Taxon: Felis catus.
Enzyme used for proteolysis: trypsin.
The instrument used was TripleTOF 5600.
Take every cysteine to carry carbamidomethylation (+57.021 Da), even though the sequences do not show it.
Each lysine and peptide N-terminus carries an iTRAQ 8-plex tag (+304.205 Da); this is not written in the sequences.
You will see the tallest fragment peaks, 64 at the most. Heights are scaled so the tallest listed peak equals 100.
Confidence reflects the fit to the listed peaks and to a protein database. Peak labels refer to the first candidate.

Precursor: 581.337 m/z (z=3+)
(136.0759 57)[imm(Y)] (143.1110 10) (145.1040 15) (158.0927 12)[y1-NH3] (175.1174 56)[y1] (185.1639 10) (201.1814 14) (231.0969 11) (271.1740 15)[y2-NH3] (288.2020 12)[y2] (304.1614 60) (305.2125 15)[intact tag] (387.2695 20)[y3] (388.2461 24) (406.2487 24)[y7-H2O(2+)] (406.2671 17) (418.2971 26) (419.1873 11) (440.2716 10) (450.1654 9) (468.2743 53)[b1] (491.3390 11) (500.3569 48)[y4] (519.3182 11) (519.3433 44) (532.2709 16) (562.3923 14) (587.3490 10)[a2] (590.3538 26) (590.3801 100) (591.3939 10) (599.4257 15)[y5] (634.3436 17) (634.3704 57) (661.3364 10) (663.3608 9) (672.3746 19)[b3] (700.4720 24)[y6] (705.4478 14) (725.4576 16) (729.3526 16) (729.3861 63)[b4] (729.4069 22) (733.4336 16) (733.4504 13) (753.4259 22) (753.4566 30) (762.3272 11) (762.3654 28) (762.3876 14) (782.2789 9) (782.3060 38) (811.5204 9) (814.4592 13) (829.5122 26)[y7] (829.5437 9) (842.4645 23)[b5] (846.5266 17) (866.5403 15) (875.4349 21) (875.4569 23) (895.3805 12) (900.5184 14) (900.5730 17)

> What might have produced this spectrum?
YFGGLAETVLVLR (0.99)

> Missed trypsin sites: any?
Zero missed sites.

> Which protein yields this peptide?
Amine oxidase (AOC3, A0ABI7X855), residues 451 to 463.